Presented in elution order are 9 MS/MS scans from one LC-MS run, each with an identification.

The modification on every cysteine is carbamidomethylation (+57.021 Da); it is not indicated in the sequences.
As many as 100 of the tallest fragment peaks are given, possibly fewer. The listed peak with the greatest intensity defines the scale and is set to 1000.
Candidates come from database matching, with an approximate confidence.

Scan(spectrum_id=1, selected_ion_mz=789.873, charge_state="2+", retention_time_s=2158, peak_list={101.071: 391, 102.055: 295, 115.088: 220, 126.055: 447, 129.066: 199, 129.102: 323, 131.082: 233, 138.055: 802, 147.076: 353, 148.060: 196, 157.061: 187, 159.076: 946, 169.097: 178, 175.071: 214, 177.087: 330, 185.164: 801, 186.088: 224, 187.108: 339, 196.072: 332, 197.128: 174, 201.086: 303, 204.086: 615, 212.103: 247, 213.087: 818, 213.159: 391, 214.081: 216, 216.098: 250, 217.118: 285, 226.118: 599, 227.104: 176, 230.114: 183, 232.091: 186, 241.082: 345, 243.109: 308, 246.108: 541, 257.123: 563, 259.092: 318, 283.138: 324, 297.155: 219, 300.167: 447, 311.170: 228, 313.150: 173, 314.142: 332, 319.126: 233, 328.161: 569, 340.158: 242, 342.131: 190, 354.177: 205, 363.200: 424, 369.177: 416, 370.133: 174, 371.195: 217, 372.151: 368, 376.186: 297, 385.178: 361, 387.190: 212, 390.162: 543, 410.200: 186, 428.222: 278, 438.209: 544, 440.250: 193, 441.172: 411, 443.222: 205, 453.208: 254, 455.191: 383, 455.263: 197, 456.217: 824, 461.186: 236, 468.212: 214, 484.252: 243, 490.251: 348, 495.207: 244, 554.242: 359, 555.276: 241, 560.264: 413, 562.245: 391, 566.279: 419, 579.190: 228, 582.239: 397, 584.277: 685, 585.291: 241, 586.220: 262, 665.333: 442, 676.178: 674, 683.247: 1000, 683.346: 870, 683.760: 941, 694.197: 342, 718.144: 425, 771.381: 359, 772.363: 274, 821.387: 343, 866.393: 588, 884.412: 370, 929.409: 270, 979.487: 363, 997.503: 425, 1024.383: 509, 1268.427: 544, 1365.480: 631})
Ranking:
  AAGGAGAQVGGSISSGSSAS (secure, 99%)
Peak assignments: imm. Q (101.071), a(2) (115.088), y(2)-H2O (159.076), y(2) (177.087), internal AGG (186.088), internal SSG-H2O (214.081), internal SSG (232.091), internal GGAG (243.109), y(3)-H2O (246.108), b(4) (257.123), a(5) (300.167), internal SSGS (319.126), b(5) (328.161), b(6) (385.178), y(5)-H2O (390.162), a(7) (428.222), b(7)-H2O (438.209), b(7) (456.217), y(6) (495.207), y(7) (582.239), b(8) (584.277), b(9)-H2O (665.333), b(9) (683.346), b(12) (884.412), b(13)-H2O (979.487), b(13) (997.503)

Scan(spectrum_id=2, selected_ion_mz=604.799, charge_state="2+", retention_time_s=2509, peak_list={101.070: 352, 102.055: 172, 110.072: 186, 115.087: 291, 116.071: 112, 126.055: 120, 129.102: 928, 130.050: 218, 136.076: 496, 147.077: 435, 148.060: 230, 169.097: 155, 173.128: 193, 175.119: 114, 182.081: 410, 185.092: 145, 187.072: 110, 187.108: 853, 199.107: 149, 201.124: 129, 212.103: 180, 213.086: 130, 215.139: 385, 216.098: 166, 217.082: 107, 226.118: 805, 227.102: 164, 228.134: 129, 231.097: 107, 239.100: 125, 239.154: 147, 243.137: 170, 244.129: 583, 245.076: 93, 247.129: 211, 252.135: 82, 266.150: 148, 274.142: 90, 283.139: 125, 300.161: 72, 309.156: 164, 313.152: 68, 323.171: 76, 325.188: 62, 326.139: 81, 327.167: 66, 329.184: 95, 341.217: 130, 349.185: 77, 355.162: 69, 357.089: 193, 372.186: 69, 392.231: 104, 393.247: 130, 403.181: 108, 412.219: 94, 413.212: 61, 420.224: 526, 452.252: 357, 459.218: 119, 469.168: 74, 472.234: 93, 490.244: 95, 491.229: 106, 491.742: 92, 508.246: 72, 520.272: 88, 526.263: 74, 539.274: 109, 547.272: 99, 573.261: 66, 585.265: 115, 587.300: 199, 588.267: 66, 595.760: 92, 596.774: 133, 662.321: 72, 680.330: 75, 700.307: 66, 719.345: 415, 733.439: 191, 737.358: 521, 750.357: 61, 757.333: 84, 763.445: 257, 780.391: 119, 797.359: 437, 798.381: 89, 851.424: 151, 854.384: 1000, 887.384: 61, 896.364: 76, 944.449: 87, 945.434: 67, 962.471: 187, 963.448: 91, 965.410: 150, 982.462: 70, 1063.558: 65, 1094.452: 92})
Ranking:
  TPNVGGPGGPQVE (probable, 90%)
Peak assignments: imm. Q (101.070), imm. E (102.055), y(1)-H2O (130.050), y(1) (148.060), b(2) (199.107), y(2) (247.129), b(3) (313.152), b(4) (412.219), y(4) (472.234), b(6)-H2O (508.246), b(6) (526.263), b(8)-H2O (662.321), b(8) (680.330), b(9)-H2O (719.345), b(9) (737.358), b(11)-H2O (944.449), b(11)-NH3 (945.434), b(11) (962.471)

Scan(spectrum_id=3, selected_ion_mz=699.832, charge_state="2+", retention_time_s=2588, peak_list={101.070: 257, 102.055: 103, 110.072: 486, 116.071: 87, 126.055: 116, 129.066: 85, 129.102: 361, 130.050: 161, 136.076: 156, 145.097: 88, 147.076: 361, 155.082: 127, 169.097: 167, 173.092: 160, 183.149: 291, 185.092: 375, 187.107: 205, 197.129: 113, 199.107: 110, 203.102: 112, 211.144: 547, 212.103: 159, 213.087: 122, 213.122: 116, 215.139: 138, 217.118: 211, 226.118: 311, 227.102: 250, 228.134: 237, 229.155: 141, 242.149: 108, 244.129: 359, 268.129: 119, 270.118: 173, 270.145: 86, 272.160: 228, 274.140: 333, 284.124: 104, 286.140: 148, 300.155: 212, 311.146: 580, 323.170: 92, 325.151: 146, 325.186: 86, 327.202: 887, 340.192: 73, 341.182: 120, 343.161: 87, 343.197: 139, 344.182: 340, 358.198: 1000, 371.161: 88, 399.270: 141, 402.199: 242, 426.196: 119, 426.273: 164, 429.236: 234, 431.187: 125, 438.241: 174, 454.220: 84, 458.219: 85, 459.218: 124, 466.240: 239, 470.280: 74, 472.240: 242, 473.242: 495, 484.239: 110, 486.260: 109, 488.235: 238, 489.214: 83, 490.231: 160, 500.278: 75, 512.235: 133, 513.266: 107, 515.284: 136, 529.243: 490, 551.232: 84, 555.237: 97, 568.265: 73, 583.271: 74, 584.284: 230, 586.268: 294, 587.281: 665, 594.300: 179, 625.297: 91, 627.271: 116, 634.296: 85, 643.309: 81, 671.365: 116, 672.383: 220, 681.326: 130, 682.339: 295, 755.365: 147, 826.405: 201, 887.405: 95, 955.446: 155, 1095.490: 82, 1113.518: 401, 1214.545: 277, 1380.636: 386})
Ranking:
  (ac)-AATGTEAKDLENH (secure, 99%)
Peak assignments: imm. E (102.055), imm. H (110.072), b(2) (185.092), b(3)-H2O (268.129), y(2) (270.118), b(3) (286.140), b(4)-H2O (325.151), b(4) (343.161), b(5)-H2O (426.196), b(6)-H2O (555.237), y(5) (627.271), y(12)-H2O++ (634.296), y(12)++ (643.309), y(6) (755.365), y(7) (826.405), b(9) (887.405), y(8) (955.446), y(10)-H2O (1095.490), y(10) (1113.518), y(11) (1214.545)

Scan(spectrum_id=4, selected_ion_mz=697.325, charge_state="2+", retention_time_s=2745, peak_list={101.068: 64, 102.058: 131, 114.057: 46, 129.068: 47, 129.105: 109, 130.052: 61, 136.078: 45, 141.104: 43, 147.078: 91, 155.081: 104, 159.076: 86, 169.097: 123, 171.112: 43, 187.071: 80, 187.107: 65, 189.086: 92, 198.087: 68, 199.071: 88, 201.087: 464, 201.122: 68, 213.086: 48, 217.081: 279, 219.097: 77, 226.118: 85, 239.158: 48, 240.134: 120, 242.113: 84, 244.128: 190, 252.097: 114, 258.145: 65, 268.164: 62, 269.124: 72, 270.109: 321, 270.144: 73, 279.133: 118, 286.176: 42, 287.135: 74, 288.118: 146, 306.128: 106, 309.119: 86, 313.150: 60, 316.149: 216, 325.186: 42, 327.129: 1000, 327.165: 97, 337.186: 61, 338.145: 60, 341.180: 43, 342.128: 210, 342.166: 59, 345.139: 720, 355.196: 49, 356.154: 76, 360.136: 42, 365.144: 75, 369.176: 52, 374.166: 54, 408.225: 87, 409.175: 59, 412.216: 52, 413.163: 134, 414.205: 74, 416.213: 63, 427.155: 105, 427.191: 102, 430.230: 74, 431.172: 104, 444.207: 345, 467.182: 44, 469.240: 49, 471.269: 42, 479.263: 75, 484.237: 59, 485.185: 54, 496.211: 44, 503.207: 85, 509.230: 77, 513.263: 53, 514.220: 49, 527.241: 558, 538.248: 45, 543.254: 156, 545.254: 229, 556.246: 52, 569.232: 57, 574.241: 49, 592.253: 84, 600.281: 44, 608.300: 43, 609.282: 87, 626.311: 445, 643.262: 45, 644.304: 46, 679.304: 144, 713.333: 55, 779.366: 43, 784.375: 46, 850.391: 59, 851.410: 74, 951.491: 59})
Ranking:
  (ac)-ASSGVTVSAAGSASEA (secure, 99%)
Peak assignments: internal SA (159.076), internal VS-H2O (169.097), internal VS (187.107), internal SE-CO (189.086), internal SE-H2O (199.071), b(2) (201.087), internal VT (201.122), internal SE (217.081), y(2) (219.097), internal SGV-H2O (226.118), internal GVT-H2O (240.134), internal SGV (244.128), internal GVT (258.145), b(3)-H2O (270.109), internal SAAG (287.135), b(3) (288.118), y(3) (306.128), b(4)-H2O (327.129), b(4) (345.139), a(5) (416.213), b(5) (444.207), y(6)-H2O (503.207), b(6)-H2O (527.241), b(6) (545.254), y(7)-H2O (574.241), y(7) (592.253), b(7)-H2O (626.311), b(9)-H2O (784.375)

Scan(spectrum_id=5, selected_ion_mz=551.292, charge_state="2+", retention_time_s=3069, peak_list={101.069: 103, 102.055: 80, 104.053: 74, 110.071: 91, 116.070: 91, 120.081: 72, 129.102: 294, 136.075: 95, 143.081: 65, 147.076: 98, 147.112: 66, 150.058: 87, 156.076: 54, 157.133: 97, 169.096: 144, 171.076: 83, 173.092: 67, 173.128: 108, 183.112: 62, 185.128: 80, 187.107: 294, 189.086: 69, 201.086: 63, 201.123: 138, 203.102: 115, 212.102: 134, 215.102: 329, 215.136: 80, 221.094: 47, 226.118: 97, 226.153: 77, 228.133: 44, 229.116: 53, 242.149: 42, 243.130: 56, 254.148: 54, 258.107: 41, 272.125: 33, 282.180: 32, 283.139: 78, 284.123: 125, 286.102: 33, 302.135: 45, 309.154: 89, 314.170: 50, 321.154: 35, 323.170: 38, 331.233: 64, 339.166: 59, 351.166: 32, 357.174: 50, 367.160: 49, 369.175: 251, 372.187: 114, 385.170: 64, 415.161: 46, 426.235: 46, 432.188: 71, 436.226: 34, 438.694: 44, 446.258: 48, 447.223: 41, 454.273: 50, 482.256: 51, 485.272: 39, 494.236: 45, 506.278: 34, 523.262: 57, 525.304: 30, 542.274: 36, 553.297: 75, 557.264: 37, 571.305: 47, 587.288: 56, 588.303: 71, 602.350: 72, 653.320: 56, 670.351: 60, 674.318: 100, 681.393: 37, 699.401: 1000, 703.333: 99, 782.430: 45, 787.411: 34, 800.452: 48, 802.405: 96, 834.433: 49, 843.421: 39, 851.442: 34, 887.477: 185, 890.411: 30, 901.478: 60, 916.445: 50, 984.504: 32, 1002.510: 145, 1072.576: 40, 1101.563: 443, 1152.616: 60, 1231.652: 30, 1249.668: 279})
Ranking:
  VDSTPGVDLAK (secure, 99%)
Peak assignments: y(1)-H2O (129.102), y(1) (147.112), a(2) (187.107), y(2)-NH3 (201.123), b(2) (215.102), internal PGV (254.148), internal GVD (272.125), b(3)-H2O (284.123), b(3) (302.135), y(3) (331.233), internal PGVD (369.175), b(4)-H2O (385.170), y(4) (446.258), internal PGVDL (482.256), internal PGVDLA (553.297), y(6) (602.350), y(7)-H2O (681.393), y(7) (699.401), y(8)-H2O (782.430), y(8) (800.452), y(9) (887.477), y(10)-H2O (984.504), y(10) (1002.510)

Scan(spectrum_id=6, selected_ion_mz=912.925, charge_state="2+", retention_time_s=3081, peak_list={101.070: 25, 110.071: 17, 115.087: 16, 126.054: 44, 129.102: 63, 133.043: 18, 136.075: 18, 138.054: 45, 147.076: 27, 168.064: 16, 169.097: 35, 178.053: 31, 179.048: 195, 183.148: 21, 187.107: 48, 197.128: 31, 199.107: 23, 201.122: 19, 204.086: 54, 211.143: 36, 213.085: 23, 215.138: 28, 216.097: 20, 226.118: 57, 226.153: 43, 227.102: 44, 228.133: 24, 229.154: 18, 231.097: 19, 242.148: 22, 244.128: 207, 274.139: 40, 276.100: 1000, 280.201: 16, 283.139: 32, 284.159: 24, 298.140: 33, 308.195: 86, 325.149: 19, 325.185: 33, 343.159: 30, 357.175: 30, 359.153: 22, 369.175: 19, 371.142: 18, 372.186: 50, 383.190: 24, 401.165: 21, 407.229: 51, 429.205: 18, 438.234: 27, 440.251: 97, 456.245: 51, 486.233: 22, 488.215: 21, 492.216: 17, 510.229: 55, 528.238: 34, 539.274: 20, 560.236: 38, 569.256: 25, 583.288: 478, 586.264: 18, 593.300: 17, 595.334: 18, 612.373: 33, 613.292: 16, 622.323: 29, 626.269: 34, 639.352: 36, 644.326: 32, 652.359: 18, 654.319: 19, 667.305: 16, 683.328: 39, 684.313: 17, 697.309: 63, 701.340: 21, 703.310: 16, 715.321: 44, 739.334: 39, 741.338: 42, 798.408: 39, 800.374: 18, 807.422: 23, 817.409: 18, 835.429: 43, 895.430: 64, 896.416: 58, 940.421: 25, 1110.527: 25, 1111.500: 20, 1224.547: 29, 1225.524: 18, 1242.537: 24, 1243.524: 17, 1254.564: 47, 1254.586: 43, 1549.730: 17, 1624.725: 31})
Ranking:
  EGVTEAGAPQGSSAPPLPC (probable, 90%)
Peak assignments: imm. Q (101.070), imm. C(cam) (133.043), internal AP (169.097), y(1) (179.048), internal PL-CO (183.148), internal VT (201.122), internal PL (211.143), internal TE-H2O (213.085), internal PQ (226.118), internal TE (231.097), y(2) (276.100), internal PQG (283.139), internal PPL (308.195), internal SSAP (343.159), internal TEAG (359.153), b(4)-H2O (369.175), y(4) (486.233), internal PQGSSA (528.238), b(6)-H2O (569.256), y(5) (583.288), b(7)-H2O (626.269), y(6) (654.319), b(8)-H2O (697.309), b(8) (715.321), b(10) (940.421), y(11) (1110.527), b(14)-H2O (1224.547), b(14)-NH3 (1225.524), b(14) (1242.537), b(17) (1549.730)

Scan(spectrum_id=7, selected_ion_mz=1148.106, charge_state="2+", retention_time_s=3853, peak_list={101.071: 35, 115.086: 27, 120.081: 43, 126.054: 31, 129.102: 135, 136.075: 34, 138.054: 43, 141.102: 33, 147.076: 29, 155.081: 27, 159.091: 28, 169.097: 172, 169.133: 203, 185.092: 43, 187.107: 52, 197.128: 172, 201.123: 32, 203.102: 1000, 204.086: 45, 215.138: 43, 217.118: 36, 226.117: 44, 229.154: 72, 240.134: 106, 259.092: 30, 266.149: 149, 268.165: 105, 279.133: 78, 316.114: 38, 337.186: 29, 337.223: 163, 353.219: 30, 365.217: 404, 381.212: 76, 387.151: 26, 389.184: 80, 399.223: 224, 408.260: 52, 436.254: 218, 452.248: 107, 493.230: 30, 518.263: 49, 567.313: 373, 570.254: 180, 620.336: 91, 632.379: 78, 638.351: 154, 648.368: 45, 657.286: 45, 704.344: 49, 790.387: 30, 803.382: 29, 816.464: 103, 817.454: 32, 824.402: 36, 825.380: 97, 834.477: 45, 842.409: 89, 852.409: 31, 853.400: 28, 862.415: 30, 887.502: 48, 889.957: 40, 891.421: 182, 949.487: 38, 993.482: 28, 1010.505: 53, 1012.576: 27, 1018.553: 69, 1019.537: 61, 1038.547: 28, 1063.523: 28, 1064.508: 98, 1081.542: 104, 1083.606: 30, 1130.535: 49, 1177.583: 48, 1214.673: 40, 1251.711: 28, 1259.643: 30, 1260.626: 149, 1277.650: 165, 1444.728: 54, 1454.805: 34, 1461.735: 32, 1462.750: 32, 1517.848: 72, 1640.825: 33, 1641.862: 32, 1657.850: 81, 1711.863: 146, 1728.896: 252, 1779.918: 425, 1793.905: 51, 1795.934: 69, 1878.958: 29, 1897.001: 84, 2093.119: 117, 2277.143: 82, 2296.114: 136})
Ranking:
  QMEEKPVPAAPVPSPVAPAPVPS (probable, 90%)
Peak assignments: a(1) (101.071), internal PA-CO (141.102), internal PA (169.097), internal PV-CO (169.133), y(2)-H2O (185.092), internal PV (197.128), y(2) (203.102), internal PAA (240.134), internal EE (259.092), internal PAP (266.149), internal VPA (268.165), internal PAAP (337.186), internal PVPA (365.217), y(4)-H2O (381.212), y(4) (399.223), internal PVPAA (436.254), y(5)-H2O (452.248), y(6) (567.313), y(7)-H2O (620.336), y(7) (638.351), y(9)-H2O (816.464), b(7)-H2O (824.402), b(7)-NH3 (825.380), y(9) (834.477), b(7) (842.409), b(9)-NH3 (993.482), b(9) (1010.505), y(11) (1018.553), b(21)-NH3++ (1038.547), b(10)-H2O (1063.523), b(10)-NH3 (1064.508), b(10) (1081.542), y(13) (1214.673), b(12)-H2O (1259.643), b(12)-NH3 (1260.626), b(12) (1277.650), b(14)-NH3 (1444.728), b(14) (1461.735), b(14) iso1 (1462.750), b(16)-NH3 (1640.825), b(16) (1657.850), b(17)-NH3 (1711.863), b(17) (1728.896), b(19)-H2O (1878.958), b(19) (1897.001), b(21) (2093.119)

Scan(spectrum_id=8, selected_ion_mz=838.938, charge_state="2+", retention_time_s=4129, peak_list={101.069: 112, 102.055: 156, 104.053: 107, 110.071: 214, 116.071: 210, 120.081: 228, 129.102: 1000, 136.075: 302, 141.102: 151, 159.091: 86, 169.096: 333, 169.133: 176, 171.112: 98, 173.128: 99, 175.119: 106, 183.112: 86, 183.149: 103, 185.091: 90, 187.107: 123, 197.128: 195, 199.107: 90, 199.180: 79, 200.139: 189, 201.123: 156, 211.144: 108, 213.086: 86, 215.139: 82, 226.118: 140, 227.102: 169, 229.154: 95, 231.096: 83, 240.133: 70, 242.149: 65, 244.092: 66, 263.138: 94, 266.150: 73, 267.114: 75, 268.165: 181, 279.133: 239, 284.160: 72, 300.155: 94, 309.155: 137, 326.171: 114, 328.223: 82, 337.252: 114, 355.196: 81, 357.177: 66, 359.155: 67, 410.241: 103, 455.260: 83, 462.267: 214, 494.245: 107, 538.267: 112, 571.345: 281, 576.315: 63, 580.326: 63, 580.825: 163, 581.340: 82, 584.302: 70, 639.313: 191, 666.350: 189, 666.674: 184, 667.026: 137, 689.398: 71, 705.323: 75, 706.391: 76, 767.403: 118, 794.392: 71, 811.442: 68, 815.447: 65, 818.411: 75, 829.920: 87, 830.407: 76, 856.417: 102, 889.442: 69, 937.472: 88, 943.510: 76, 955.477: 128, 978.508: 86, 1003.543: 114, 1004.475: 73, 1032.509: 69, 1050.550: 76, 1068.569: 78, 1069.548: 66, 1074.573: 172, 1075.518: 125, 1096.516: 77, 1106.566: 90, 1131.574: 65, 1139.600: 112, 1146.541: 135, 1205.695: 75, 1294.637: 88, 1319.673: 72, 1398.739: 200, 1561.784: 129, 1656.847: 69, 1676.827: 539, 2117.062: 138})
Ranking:
  APVSTGAGGGTVLAKMYP (probable, 95%)
Peak assignments: imm. M (104.053), y(1) (116.071), imm. Y (136.075), a(2) (141.102), b(2) (169.096), internal PVS-H2O (266.150), b(3) (268.165), y(2) (279.133), internal PVS (284.160), b(4) (355.196), y(4) (538.267), b(7) (584.302), parent-H2O++ (829.920), b(11) (856.417), b(12)-H2O (937.472), b(12) (955.477), b(13)-H2O (1050.550), b(13) (1068.569), b(14) (1139.600), b(16) (1398.739), b(17) (1561.784)

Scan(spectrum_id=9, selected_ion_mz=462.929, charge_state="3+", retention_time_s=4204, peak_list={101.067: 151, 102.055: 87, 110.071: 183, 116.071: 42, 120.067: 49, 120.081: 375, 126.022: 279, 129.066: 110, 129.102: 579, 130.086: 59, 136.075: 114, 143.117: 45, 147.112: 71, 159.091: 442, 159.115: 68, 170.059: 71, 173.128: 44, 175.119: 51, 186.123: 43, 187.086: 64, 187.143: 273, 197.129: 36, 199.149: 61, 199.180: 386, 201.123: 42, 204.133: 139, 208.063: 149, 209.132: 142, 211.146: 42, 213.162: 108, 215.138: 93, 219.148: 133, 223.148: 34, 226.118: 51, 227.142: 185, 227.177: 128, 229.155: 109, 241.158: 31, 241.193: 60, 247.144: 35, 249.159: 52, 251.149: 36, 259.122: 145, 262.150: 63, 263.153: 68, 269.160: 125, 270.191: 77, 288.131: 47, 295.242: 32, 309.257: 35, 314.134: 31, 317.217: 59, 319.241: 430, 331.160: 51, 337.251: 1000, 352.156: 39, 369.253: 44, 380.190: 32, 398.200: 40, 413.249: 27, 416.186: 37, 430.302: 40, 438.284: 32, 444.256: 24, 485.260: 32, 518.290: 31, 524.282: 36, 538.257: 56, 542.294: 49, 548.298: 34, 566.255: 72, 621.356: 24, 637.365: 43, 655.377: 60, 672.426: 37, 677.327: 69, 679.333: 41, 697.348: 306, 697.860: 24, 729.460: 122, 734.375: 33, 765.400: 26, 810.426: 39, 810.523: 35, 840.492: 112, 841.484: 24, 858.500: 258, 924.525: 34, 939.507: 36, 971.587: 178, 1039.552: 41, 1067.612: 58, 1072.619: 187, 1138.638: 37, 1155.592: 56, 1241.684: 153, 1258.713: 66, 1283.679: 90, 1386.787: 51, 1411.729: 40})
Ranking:
  GAWTIEGNKLIGK (secure, 99%)
Peak assignments: imm. E (102.055), b(2) (129.066), y(1)-H2O (129.102), y(1)-NH3 (130.086), y(1) (147.112), imm. W (159.091), y(3)++ (159.115), y(2)-H2O (186.123), y(2) (204.133), y(3) (317.217), internal GNKL (413.249), y(4) (430.302), y(7) (729.460), y(8)-H2O (840.492), y(8)-NH3 (841.484), y(8) (858.500), y(9) (971.587), y(11)-NH3 (1241.684), y(11) (1258.713)

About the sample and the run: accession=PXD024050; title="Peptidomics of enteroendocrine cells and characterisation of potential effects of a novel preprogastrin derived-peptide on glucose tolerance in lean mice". Sample origin: Mus musculus. The experiment did not involve protease digestion of the sample. The measurements were made on Q Exactive.